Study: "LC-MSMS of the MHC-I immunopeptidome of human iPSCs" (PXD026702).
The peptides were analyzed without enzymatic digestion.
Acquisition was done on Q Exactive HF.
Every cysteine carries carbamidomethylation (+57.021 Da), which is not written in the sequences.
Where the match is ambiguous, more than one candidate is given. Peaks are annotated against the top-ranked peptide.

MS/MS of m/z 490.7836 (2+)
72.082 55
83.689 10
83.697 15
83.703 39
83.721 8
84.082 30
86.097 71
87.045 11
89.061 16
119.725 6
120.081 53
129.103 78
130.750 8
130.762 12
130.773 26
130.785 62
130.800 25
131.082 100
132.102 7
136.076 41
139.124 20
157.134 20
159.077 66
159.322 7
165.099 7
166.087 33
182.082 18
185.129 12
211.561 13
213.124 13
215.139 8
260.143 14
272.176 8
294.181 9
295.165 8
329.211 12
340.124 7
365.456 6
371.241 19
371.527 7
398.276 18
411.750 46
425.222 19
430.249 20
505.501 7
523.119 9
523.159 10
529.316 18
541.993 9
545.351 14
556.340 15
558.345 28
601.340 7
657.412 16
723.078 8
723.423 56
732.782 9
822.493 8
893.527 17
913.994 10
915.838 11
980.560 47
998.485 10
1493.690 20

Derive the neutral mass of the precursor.
Neutral mass = 2 × (m/z − 1.00728) = 979.553 Da.

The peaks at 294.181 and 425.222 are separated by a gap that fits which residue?
Difference 131.041, in line with methionine (M) (residue mass 131.040).

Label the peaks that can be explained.
y1+ +F at 166.087; y2+ +K at 294.181; y3+ +M at 425.222; y6+ +GKI at 723.423; y7+ +V at 822.493; y7++ at 411.750; y8+ +A at 893.527; b2+ +SA at 159.077; a2+ at 131.082; precursor+ at 980.560; int VGKI at 398.276; int GKIM at 430.249; Imm-V at 72.082; Imm-K-NH3 at 84.082; Imm-L/I at 86.097; Imm-F at 120.081

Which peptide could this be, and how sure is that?
SAVGKIMKF, 99%

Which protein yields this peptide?
Importin-5 (IPO5, O00410), residues 974 to 982.

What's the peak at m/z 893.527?
Identity of m/z 893.527: y8+ - the last 8 residues (AVGKIMKF), charge 1+.

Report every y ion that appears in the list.
y1, y2, y3, y6, y7 and y8.

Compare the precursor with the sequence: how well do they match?
The mass error is +0.2 ppm, as the calculated m/z is 490.7835.